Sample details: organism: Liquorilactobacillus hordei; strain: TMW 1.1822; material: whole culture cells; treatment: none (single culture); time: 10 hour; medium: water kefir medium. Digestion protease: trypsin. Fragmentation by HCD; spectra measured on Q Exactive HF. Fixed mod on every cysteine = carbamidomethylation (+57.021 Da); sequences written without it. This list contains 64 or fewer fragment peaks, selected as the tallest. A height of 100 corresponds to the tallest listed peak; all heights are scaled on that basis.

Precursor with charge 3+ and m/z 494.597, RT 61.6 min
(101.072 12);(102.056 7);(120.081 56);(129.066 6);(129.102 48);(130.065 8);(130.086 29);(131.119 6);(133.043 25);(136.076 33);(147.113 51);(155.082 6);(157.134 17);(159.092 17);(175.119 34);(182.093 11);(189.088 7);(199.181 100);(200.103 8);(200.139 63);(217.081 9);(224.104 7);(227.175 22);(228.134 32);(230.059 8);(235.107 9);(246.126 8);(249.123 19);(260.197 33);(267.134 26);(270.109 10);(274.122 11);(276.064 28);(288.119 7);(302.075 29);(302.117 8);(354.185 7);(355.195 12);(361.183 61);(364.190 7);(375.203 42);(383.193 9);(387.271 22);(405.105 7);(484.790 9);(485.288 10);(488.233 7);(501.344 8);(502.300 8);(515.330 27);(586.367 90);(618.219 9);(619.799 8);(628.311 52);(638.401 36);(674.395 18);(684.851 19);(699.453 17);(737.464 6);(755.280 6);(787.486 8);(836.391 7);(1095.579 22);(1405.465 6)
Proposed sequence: ILCDENVHQLIK [99%]
PTMs: only the fixed ones
Formula: C64H108N18O20S
Calculated monoisotopic mass: 1480.7708 Da
Bond coverage: 8 of 11
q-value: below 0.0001
Protein's organism: Liquorilactobacillus hordei
Ions assigned:
(101.072 12) [Imm-Q];(102.056 7) [Imm-E];(120.081 56) [?];(129.066 6) [?];(129.102 48) [y1-H2O];(130.065 8) [?];(130.086 29) [y1-NH3];(131.119 6) [?];(133.043 25) [Imm-C(cam)];(136.076 33) [?];(147.113 51) [y1];(155.082 6) [?];(157.134 17) [?];(159.092 17) [?];(175.119 34) [?];(182.093 11) [?];(189.088 7) [?];(199.181 100) [a2];(200.103 8) [?];(200.139 63) [?];(217.081 9) [?];(224.104 7) [?];(227.175 22) [b2];(228.134 32) [?];(230.059 8) [?];(235.107 9) [?];(246.126 8) [?];(249.123 19) [?];(260.197 33) [y2];(267.134 26) [?];(270.109 10) [?];(274.122 11) [?];(276.064 28) [?];(288.119 7) [?];(302.075 29) [?];(302.117 8) [?];(354.185 7) [?];(355.195 12) [?];(361.183 61) [?];(364.190 7) [?];(375.203 42) [?];(383.193 9) [?];(387.271 22) [?];(405.105 7) [internal-CDE];(484.790 9) [?];(485.288 10) [?];(488.233 7) [?];(501.344 8) [y4];(502.300 8) [?];(515.330 27) [?];(586.367 90) [?];(618.219 9) [?];(619.799 8) [y10-NH3++];(628.311 52) [y10++];(638.401 36) [y5];(674.395 18) [?];(684.851 19) [y11++];(699.453 17) [?];(737.464 6) [y6];(755.280 6) [?];(787.486 8) [?];(836.391 7) [?];(1095.579 22) [y9];(1405.465 6) [?]